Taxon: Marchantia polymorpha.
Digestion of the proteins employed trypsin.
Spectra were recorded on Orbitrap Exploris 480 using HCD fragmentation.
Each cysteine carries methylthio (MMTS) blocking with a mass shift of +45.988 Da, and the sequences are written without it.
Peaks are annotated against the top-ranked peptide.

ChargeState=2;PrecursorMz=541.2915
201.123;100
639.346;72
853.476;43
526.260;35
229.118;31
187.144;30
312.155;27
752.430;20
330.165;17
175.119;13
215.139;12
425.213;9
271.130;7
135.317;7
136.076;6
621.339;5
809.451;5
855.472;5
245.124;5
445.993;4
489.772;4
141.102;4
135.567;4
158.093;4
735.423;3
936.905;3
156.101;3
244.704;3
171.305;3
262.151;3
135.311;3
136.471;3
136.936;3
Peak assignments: y1 +R (175.119); y2 +S (262.151); y3 +Y (425.213); y4 +T (526.260); y5 +L (639.346); y6 +I (752.430); y7 +T (853.476); b2 +DI (229.118); b3 +T (330.165); y1-NH3 (158.093); y2-NH3 (245.124); y5-H2O (621.339); b3-H2O (312.155); a2 (201.123); internal IT-CO (187.144); internal IT (215.139); Imm-Y (136.076)
Leading candidate: DITILTYSR
Probability: 0.90
PTMs: none | Precursor mass error: -12.1 ppm | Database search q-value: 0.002 | Observed mass: 1080.568 Da